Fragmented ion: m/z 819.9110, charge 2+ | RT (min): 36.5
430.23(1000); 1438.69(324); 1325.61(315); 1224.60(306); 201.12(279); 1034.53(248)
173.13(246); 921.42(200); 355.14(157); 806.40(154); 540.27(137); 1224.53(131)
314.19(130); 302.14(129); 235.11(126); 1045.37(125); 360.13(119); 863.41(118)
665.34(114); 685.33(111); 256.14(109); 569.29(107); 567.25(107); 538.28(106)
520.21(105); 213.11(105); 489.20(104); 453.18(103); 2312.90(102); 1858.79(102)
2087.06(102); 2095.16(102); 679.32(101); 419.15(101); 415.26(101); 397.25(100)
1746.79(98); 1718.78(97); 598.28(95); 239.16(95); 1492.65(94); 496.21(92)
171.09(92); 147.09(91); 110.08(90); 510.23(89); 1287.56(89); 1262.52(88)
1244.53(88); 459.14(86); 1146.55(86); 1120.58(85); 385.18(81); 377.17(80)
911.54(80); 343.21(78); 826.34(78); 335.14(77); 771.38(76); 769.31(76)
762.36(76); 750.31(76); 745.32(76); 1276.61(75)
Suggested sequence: SIITSCLDFTQPADK (0.99)
Modified residues: none | Elemental formula: C71H115N17O25S | Monoisotopic mass: 1637.7971 Da | Error: +6.3 ppm | Cleavages seen: 9 of 14 | Taxon: Homo sapiens | Measured neutral mass: 1637.807 Da
Assigned peaks: a2+ = 173.13 | b2+ = 201.12 | b4-H2O+ = 397.25 | b4+ = 415.26 | int. SCLD = 419.15 | y4+ = 430.23 | y5-H2O+ = 540.27 | y10++ = 569.29 | y7+ = 806.40 | y8+ = 921.42 | y9+ = 1034.53 | y11+ = 1224.53 | y12+ = 1325.61 | y13+ = 1438.69 | b14+ = 1492.65

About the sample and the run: Organism(s): Homo sapiens. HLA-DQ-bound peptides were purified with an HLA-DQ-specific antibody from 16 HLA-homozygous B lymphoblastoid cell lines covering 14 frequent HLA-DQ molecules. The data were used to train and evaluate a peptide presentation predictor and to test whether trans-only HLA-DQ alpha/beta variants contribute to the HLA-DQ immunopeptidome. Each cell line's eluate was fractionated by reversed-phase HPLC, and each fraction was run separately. Recorded for this sample: run type: fraction series; strain: IHW09063; material: HLA-homozygous B lymphoblastoid cells; medium: RPMI with 15% fetal bovine serum and sodium pyruvate; extract: HLA-DQ-bound peptides (SPVL3 antibody affinity eluate); fraction: RP-HPLC fraction 24. Prep note: protease digestion skipped. Measurements were performed with TripleTOF 5600 as the instrument.